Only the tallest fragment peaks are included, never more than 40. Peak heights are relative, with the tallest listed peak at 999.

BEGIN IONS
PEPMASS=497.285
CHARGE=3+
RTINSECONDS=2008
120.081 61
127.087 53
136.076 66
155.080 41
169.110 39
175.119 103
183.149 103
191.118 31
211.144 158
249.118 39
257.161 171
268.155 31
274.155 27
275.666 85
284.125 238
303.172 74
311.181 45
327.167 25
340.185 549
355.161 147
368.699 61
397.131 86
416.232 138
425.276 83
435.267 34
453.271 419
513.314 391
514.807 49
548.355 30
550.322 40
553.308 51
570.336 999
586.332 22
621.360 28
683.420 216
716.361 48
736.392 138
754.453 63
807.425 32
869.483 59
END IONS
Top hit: [Delta:H(2)C(2)]-LAELPADALGPLQR
Confidence: 0.90
Theoretical neutral mass: 1488.8300 Da
Explained intensity: 80%
Bonds covered: 10 of 13
Source protein: Insulin-like growth factor-binding protein complex acid labile subunit (IGFALS, P35858)
Residues: 470-483
Species: Homo sapiens
Precursor neutral mass: 1488.833 Da
Order taken from the database: L1-A2, P11-Q13
Ion assignments:
ion	m/z
y1	175.119
y4	513.314
y4++	257.161
y5	570.336
y6	683.420
y7	754.453
y8	869.483
b2	211.144
b3	340.185
b4	453.271
b5	550.322
b6	621.360
b7	736.392
b8	807.425
y5-NH3	553.308
a2	183.149
a4	425.276
int GP-CO	127.087
int GP	155.080
int PAD	284.125
int PADA	355.161

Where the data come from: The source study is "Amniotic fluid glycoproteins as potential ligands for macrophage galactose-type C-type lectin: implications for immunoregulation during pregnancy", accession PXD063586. The sample was taken from Homo sapiens. Digestion was done with trypsin. Analysis was carried out on Orbitrap Exploris 480.